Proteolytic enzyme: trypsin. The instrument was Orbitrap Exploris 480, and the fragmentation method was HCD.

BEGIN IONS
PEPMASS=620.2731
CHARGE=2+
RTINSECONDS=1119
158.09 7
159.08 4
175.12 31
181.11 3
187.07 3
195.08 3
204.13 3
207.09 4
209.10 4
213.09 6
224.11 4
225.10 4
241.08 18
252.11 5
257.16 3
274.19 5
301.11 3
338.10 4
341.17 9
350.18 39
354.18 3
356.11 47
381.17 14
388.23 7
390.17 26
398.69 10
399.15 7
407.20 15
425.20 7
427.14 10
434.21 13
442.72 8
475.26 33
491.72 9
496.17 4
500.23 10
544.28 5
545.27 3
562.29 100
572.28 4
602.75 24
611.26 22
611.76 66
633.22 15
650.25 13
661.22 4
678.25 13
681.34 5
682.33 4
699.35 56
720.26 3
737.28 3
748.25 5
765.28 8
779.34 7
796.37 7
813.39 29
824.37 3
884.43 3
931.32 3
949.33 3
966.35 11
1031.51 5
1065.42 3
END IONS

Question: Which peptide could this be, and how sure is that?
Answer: [-17.0265]-QEDANHSSNVR (0.90)

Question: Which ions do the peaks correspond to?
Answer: y1-NH3 158.09; internal DA-CO 159.08; y1 175.12; internal DA 187.07; internal HS-H2O 207.09; a2 213.09; internal NH-CO 224.11; internal HS 225.10; b2 241.08; internal NH 252.11; y2-NH3 257.16; y2 274.19; internal DAN 301.11; b3-H2O 338.10; y6-H2O^2 341.17; y6^2 350.18; b3 356.11; y3 388.23; y7-NH3^2 398.69; a4 399.15; y7^2 407.20; b4 427.14; y8-NH3^2 434.21; y8^2 442.72; y4 475.26; y9-NH3^2 491.72; y9^2 500.23; y5-H2O 544.28; y5-NH3 545.27; y5 562.29; parent-H2O^2 611.26; parent-NH3^2 611.76; a6 650.25; b6-NH3 661.22; b6 678.25; y6-H2O 681.34; y6-NH3 682.33; y6 699.35; a7 737.28; b7-NH3 748.25; b7 765.28; y7-NH3 796.37; y7 813.39; y8 884.43; b9-NH3 949.33; b9 966.35; b10 1065.42